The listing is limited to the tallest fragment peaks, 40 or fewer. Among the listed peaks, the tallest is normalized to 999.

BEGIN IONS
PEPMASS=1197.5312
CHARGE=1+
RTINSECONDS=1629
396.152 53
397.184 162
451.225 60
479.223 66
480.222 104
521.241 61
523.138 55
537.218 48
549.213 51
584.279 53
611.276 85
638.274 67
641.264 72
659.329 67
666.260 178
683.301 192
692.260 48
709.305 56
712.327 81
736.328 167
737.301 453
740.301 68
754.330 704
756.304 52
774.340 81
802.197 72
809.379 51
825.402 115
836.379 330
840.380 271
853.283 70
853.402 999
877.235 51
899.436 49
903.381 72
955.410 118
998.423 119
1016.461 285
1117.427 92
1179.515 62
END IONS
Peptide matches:
1) ELDPNNAVYY (0.99)
Elemental formula: C54H76N12O19 | Backbone bonds with an ion: 6 of 9 | Source protein: Small glutamine-rich tetratricopeptide repeat-containing protein beta (SGTB, Q96EQ0) | Organism: Homo sapiens | Precursor neutral mass: 1196.524 Da
Fragment ions: y7+ (840.380), y8+ (955.410), b6+ (683.301), b7+ (754.330), b8+ (853.402), b9+ (1016.461), b6-NH3+ (666.260), b7-H2O+ (736.328), b7-NH3+ (737.301), b8-NH3+ (836.379), a8+ (825.402), parent-H2O+ (1179.515), int(PNNA) (397.184)

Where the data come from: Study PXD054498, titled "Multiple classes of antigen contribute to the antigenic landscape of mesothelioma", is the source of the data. This sample is of Homo sapiens origin. The workflow contained no protease digestion step. Acquired on Bruker Daltonics timsTOF series.